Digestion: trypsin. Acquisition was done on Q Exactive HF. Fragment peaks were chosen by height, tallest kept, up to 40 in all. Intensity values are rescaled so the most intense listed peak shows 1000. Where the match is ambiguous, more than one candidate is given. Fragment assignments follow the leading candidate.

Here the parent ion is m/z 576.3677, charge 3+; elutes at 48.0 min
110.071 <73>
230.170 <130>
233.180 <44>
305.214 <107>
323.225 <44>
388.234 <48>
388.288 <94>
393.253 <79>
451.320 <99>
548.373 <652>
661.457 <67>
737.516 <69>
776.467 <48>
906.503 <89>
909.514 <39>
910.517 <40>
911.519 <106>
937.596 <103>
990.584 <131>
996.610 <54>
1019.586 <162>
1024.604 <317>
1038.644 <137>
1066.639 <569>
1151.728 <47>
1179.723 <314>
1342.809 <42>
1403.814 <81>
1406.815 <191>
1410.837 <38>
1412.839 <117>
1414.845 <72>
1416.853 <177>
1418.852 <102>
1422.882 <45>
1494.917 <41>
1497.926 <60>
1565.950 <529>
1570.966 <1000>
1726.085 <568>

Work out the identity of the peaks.
- y1 +K(tmtpro), 451.320
- y2 +P, 548.373
- y3 +I, 661.457
- y6 +AEE, 990.584
- b1 +(tmtpro)-K(tmtpro), 737.516
- b3 +AE, 937.596
- b4 +E, 1066.639
- b5 +I, 1179.723
- a4, 1038.644
- a5, 1151.728
- cleaved tag, 305.214

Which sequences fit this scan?
(tmtpro)-K(tmtpro)AEEIPK(tmtpro) (prob. 0.99)

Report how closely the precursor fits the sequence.
Expected m/z 576.3676; deviation +0.1 ppm.

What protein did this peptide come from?
Centrosomal protein 170 (Cep170, A0A0G2K315), residues 865 to 871 (other genes whose proteins hold it: 1).

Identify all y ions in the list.
y1, y2, y3 and y6.